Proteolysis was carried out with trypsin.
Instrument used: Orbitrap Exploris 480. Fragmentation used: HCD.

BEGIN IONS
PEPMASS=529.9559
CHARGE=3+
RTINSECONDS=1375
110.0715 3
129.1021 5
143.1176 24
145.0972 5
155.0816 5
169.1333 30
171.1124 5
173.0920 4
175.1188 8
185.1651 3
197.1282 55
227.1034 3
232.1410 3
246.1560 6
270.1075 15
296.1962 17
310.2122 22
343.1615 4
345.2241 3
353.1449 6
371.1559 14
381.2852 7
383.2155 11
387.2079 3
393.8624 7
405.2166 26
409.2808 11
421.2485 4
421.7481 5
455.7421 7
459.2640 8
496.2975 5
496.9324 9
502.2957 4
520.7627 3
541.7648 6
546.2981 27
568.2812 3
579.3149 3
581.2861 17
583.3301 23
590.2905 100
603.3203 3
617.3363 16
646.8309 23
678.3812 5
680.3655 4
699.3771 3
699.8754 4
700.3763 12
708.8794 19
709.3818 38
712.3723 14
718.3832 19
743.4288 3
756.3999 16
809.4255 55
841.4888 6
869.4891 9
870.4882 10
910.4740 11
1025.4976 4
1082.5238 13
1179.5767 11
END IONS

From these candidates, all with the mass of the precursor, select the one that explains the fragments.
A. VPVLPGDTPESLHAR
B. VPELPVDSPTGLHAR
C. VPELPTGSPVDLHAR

The answer is VPVLPGDTPESLHAR, option A. Series b and y, matched ions: 20 for A, 5 for B and 5 for C.

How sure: very high, 99%
Fragment ions:
  590.2905 y11²⁺
  809.4255 y7
  197.1282 b2
  169.1333 a2
  405.2166 y7²⁺
  646.8309 y12²⁺
  583.3301 y5
  310.2122 int. PVL
  581.2861 y11-H2O²⁺
  296.1962 b3
  270.1075 int. PGD
  371.1559 int. PGDT
  712.3723 y6
  1082.5238 y10
  1179.5767 y11
  910.4740 y8
  409.2808 b4
  383.2155 y3
  496.9324 y14³⁺
  175.1188 y1
  455.7421 y8²⁺
  381.2852 a4
  246.1560 y2
  541.7648 y10²⁺
  496.2975 y4
  678.3812 b7
  155.0816 int. PG
  1025.4976 y9
  110.0715 imm H
  227.1034 int. PE
  579.3149 int. PVLPGD